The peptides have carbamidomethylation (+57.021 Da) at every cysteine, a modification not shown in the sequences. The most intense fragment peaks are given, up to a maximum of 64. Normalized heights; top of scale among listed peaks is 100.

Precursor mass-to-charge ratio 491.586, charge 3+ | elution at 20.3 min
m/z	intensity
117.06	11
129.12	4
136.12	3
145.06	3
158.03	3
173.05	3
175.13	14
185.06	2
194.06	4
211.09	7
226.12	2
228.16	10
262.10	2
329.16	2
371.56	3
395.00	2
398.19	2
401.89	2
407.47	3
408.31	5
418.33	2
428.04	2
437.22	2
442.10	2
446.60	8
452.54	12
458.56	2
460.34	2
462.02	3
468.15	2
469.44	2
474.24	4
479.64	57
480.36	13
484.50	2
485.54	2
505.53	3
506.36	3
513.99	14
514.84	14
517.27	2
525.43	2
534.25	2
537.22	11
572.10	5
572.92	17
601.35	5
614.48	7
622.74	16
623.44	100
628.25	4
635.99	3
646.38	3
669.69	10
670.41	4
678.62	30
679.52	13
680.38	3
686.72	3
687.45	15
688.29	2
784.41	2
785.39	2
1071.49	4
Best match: VQTADGVREVQN(deam)R
Est. probability: 0.70
Also possible: VQTADGVREVQ(deam)NR [0.20]
Positional isomers that this scan does not fully resolve.
Neutral mass: 1471.736 Da
Annotation, assuming the first:
117.06	11	none
129.12	4	none
136.12	3	none
145.06	3	none
158.03	3	y1-NH3
173.05	3	none
175.13	14	y1
185.06	2	none
194.06	4	none
211.09	7	b2-NH3
226.12	2	none
228.16	10	b2
262.10	2	none
329.16	2	b3
371.56	3	none
395.00	2	none
398.19	2	none
401.89	2	y6++
407.47	3	none
408.31	5	none
418.33	2	y3
428.04	2	none
437.22	2	none
442.10	2	none
446.60	8	none
452.54	12	none
458.56	2	none
460.34	2	none
462.02	3	none
468.15	2	none
469.44	2	none
474.24	4	none
479.64	57	y8++
480.36	13	none
484.50	2	none
485.54	2	none
505.53	3	none
506.36	3	none
513.99	14	none
514.84	14	none
517.27	2	y4
525.43	2	none
534.25	2	none
537.22	11	y9++
572.10	5	b6
572.92	17	y10++
601.35	5	none
614.48	7	none
622.74	16	none
623.44	100	y11++
628.25	4	y5-H2O
635.99	3	none
646.38	3	y5
669.69	10	none
670.41	4	none
678.62	30	y12-H2O++ or y12-NH3++
679.52	13	none
680.38	3	none
686.72	3	none
687.45	15	y12++
688.29	2	none
784.41	2	none
785.39	2	none
1071.49	4	none

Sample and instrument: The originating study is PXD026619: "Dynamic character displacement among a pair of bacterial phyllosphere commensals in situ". Organisms in this study: Rhizobium sp. Leaf68 and Sphingomonas sp. Leaf257. Cell pellets lysed in urea with sonication, reduced, alkylated, trypsin digested, C18 desalted; analysed by nanoUPLC on Orbitrap Fusion Tribrid, 3% ACN/0.1% FA resolubilization. The proteins underwent trypsin digestion. Fragment spectra were generated by HCD and measured on Orbitrap Fusion. Fragment masses are of low resolution, good to about 0.5 m/z.